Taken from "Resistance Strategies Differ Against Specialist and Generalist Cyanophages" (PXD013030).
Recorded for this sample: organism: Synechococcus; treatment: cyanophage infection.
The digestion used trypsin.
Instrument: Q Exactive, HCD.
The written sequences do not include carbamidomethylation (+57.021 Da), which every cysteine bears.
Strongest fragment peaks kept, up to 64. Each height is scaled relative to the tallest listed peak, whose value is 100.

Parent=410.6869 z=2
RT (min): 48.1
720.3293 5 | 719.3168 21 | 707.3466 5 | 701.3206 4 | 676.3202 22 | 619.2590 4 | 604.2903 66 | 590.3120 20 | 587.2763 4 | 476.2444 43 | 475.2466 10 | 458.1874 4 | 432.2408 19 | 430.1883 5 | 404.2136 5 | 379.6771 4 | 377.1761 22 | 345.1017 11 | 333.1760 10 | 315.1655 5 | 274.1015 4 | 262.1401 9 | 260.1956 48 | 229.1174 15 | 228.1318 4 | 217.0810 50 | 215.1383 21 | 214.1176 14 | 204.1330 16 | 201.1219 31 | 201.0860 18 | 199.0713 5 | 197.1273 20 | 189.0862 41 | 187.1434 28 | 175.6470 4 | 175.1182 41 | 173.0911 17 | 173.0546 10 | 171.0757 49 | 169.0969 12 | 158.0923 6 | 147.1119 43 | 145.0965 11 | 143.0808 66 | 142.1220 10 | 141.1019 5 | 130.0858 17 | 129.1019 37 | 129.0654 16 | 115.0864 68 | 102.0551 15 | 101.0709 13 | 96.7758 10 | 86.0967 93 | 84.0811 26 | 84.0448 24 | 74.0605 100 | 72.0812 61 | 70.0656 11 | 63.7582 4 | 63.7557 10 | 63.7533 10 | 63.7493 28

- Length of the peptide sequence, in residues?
  Length: 8 residues.

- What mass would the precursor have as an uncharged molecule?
  The calculation (m/z − 1.00728) × 2 returns 819.359 Da.

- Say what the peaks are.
  147.1119 → y1
260.1956 → y2
432.2408 → y4
604.2903 → y6
719.3168 → y7
217.0810 → b2
274.1015 → b3
129.1019 → y1-H2O
130.0858 → y1-NH3
199.0713 → b2-H2O
74.0605 → a1
189.0862 → a2
345.1017 → internal DGDG
84.0811 → K-NH3 immonium
86.0967 → L/I immonium

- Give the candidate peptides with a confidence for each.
  TDGDGDIK - 99%

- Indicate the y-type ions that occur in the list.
  y1, y2, y4, y6 and y7.

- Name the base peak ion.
  m/z 74.0605, ion a1, the first residue (T), charge 1+, minus CO.

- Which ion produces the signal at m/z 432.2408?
  The peak at m/z 432.2408 comes from y4, that is, the last 4 residues (GDIK), charge 1+.